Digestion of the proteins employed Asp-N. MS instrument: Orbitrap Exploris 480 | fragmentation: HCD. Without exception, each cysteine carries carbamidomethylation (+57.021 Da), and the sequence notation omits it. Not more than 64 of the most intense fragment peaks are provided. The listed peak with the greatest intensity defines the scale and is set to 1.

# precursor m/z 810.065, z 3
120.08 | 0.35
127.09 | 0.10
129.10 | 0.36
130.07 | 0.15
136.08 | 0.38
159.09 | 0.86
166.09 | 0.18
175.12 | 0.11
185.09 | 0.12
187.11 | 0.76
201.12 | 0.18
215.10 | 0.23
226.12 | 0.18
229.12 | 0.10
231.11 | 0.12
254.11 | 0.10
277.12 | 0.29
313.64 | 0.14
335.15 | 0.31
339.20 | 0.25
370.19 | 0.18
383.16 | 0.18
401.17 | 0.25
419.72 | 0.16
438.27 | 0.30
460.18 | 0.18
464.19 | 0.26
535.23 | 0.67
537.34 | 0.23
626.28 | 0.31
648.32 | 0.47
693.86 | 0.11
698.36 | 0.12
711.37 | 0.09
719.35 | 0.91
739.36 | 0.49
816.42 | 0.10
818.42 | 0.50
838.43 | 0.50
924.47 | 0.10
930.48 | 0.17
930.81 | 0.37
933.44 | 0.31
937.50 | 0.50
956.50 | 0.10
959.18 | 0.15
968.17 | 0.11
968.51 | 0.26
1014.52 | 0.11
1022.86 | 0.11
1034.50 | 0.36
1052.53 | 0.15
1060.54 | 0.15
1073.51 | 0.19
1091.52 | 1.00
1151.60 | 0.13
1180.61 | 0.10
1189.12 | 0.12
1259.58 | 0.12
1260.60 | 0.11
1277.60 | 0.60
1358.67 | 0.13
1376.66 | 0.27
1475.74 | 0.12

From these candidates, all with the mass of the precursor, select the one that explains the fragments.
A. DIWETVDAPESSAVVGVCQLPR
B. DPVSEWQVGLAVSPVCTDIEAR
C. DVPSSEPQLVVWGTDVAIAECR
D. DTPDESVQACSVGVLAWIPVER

Answer: C
Match counts for b and y ions: 2 for A, 1 for B, 16 for C and 1 for D.

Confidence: very strong
Labelled peaks: y10+ at 1091.52, y6+ at 719.35, Imm-W at 159.09, a2+ at 187.11, y4+ at 535.23, y11+ at 1277.60, y7+ at 818.42, y5+ at 648.32, y9+ at 1034.50, y2+ at 335.15, PSSEPQ internal at 626.28, y8+ at 933.44, PQLV internal at 438.27, y12+ at 1376.66, y3+ at 464.19, PSSE internal at 401.17, PQL internal at 339.20, b2+ at 215.10, PQLVV internal at 537.34, y10-H2O+ at 1073.51, WGTD internal at 460.18, PQ internal at 226.12, b10+ at 1052.53, b11+ at 1151.60, y11-H2O+ at 1259.58, y13+ at 1475.74, PS internal at 185.09, y1+ at 175.12